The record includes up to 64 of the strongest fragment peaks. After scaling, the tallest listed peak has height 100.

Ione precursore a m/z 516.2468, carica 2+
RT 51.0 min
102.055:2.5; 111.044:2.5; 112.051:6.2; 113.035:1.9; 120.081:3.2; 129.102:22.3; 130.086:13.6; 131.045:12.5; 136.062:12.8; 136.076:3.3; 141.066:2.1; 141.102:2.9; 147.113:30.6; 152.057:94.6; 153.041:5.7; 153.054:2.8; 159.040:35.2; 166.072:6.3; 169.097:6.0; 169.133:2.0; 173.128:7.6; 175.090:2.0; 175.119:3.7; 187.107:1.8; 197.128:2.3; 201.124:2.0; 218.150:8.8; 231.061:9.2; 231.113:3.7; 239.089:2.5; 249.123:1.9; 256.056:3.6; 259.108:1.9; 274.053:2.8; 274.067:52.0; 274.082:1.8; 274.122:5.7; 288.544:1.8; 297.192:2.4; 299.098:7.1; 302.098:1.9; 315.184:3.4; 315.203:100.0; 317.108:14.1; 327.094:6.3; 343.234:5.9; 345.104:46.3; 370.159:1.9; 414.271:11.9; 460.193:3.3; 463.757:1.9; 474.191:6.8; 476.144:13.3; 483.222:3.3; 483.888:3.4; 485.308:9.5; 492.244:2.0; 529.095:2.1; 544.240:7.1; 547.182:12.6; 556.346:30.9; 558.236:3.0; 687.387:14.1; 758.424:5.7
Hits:
#1 [Carbamyl]-DDAMAAVPAK [0.99]
Modified residues: carbamylation on the N-terminus | Formula: C42H70N12O16S | Theoretical neutral mass: 1030.4753 Da | Precursor error: +3.6 ppm | Share of listed intensity explained: 66% | Bond coverage: 9 of 9 | Organism: Homo sapiens | Measured neutral mass: 1030.479 Da | Order not fixed by the main ion series: none
Annotation:
129.102: y1-H2O
130.086: y1-NH3
131.045: a1
141.102: int. PA-CO
147.113: y1
159.040: b1
169.097: int. PA
169.133: int. VP-CO
197.128: int. VP
201.124: y2-NH3
218.150: y2
256.056: b2-H2O
274.067: b2
274.122: int. AMA
297.192: y3-H2O
315.203: y3
317.108: a3
327.094: b3-H2O
345.104: b3
414.271: y4
476.144: b4
485.308: y5
547.182: b5
556.346: y6
687.387: y7
758.424: y8

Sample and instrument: Organism(s): Homo sapiens. Conditions of this sample: method: Q Exactive. Proteins were subjected to digestion with trypsin. Fragmented by HCD.